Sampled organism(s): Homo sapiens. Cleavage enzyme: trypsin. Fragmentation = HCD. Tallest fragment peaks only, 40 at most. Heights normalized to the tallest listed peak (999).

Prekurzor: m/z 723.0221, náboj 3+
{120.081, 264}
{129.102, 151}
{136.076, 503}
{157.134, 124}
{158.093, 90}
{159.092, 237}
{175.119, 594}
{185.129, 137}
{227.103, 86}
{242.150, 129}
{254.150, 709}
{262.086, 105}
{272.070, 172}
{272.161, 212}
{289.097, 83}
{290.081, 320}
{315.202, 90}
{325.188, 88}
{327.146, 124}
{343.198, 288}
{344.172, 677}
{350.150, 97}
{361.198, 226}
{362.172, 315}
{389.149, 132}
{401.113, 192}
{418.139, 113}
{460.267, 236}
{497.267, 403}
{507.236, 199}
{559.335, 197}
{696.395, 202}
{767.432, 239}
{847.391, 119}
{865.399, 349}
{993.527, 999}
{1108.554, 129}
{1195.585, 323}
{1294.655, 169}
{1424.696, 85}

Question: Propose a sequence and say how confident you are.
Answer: GTLALQC(cam)EVSDPEAHVVWR
Confidence: 0.99

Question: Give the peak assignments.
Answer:
mz,ion
157.134,internal-LA-CO
158.093,y1-NH3
159.092,imm(W)
175.119,y1
185.129,internal-LA
227.103,internal-PE
242.150,internal-LQ
254.150,b3-H2O
262.086,internal-C(cam)E-CO
272.070,internal-C(cam)E-H2O
272.161,b3
289.097,internal-QC(cam)
290.081,internal-C(cam)E
315.202,a4
325.188,b4-H2O
343.198,b4
344.172,y2-NH3
361.198,y2
389.149,internal-C(cam)EV
418.139,internal-QC(cam)E
460.267,y3
497.267,y8++
559.335,y4
696.395,y5
767.432,y6
847.391,y14-H2O++
993.527,y8
1108.554,y9
1195.585,y10
1294.655,y11

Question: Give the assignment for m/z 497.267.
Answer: The ion observed at m/z 497.267 is y8++. It represents the last 8 residues (PEAHVVWR), charge 2+.